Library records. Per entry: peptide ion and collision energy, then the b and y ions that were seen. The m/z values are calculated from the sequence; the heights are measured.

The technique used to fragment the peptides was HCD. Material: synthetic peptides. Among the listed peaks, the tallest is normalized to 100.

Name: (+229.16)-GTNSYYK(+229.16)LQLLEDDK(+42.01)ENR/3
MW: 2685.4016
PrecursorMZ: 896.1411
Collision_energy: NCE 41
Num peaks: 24
175.119 100 y1+
287.192 15 b1+
289.162 39 y2+
388.239 21 b2+
418.204 7 y3+
502.282 18 b3+
588.310 87 y4+
589.314 48 b4+
636.853 35 b7++
693.395 17 b8++
703.337 50 y5+
752.378 24 b5+
757.424 25 b9++
813.966 8 b10++
818.364 16 y6+
870.508 4 b11++
915.441 17 b6+
947.406 8 y7+
992.543 4 b13++
1050.057 5 b14++
1060.491 9 y8+
1173.575 7 y9+
1301.633 5 y10+
1414.717 7 y11+

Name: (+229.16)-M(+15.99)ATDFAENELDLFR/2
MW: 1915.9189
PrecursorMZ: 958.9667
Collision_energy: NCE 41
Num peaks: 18
175.119 57 y1+
322.187 12 y2+
377.206 7 b1+
435.271 100 y3+
448.243 3 b2+
550.298 9 y4+
663.382 18 y5+
792.425 5 y6+
811.386 6 b5+
882.423 4 b6+
906.468 16 y7+
1011.465 3 b7+
1035.510 5 y8+
1106.548 7 y9+
1253.616 28 y10+
1368.643 12 y11+
1469.691 5 y12+
1540.728 7 y13+

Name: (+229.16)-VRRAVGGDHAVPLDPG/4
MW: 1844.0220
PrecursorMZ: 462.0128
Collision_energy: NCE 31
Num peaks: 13
173.092 100 y2+
288.119 5 y3+
347.544 12 b8+++
393.230 43 b9+++
416.909 43 b10+++
449.932 17 b11+++
482.283 2 b12+++
519.977 1 b13+++
520.812 44 b8++
558.320 11 b14+++
589.341 23 b9++
624.860 43 b10++
674.394 59 b11++

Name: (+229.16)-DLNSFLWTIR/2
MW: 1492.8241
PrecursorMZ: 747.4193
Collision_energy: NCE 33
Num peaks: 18
175.119 100 y1+
288.203 17 y2+
345.197 91 b1+
389.251 14 y3+
458.281 22 b2+
572.324 28 b3+
575.330 15 y4+
659.356 29 b4+
688.414 11 y5+
806.425 69 b5+
835.482 15 y6+
919.509 96 b6+
922.515 15 y7+
1036.557 31 y8+
1105.588 28 b7+
1149.641 63 y9+
1206.636 26 b8+
1319.720 11 b9+

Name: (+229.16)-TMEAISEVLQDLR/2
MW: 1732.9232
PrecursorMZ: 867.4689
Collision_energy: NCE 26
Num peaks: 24
175.119 9 y1+
288.203 100 y2+
331.218 9 b1+
403.230 3 y3+
462.258 6 b2+
531.289 3 y4+
591.301 14 b3+
644.373 3 y5+
662.338 9 b4+
743.441 9 y6+
775.422 15 b5+
862.454 3 b6+
872.484 2 y7+
959.516 11 y8+
991.497 10 b7+
1072.600 6 y9+
1090.565 10 b8+
1143.637 10 y10+
1203.649 6 b9+
1272.679 5 y11+
1331.708 3 b10+
1403.720 7 y12+
1446.735 48 b11+
1559.819 3 b12+

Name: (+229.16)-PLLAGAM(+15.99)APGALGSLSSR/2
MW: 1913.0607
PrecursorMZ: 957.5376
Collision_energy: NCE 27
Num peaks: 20
175.119 21 y1+
262.151 8 y2+
349.183 8 y3+
440.307 68 b2+
462.267 5 y4+
553.391 100 b3+
606.321 15 y6+
624.428 81 b4+
681.450 23 b5+
719.405 9 y7+
752.487 31 b6+
899.522 20 b7+
944.516 54 y10+
970.559 39 b8+
1015.553 21 y11+
1162.589 7 y12+
1290.647 16 y14+
1308.755 5 b12+
1361.684 21 y15+
1474.768 8 y16+

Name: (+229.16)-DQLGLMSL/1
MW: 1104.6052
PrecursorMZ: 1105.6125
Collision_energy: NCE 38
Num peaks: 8
219.134 2 y2+
345.197 82 b1+
473.256 89 b2+
586.340 38 b3+
643.361 100 b4+
756.445 46 b5+
887.486 13 b6+
974.518 4 b7+

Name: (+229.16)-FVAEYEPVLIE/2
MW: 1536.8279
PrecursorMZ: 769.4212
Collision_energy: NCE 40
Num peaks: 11
148.060 10 y1+
261.145 17 y2+
374.229 1 y3+
377.239 24 b1+
476.307 29 b2+
547.344 29 b3+
676.387 100 b4+
839.450 50 b5+
968.493 99 b6+
1065.545 11 b7+
1164.614 8 b8+

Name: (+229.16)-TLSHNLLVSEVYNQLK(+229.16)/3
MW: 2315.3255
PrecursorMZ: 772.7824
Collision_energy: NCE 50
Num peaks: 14
331.218 18 b1+
334.700 52 b4++
376.276 23 y1+
391.722 100 b5++
444.302 28 b2+
448.264 13 b6++
489.360 10 y2+
531.334 92 b3+
617.418 2 y3+
668.393 19 b4+
731.461 2 y4+
782.436 8 b5+
894.525 1 y5+
895.520 3 b6+

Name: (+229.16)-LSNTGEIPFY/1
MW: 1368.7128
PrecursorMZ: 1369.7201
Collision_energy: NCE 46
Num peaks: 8
182.081 5 y1+
329.150 9 y2+
343.254 100 b1+
430.286 73 b2+
544.329 74 b3+
645.377 47 b4+
702.398 50 b5+
831.441 12 b6+

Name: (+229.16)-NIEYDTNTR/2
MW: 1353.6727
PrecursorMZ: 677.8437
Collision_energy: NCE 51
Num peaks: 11
175.119 63 y1+
276.167 14 y2+
344.213 100 b1+
390.210 6 y3+
457.297 33 b2+
491.257 30 y4+
586.340 33 b3+
606.284 2 y5+
749.403 3 b4+
769.348 1 y6+
864.430 5 b5+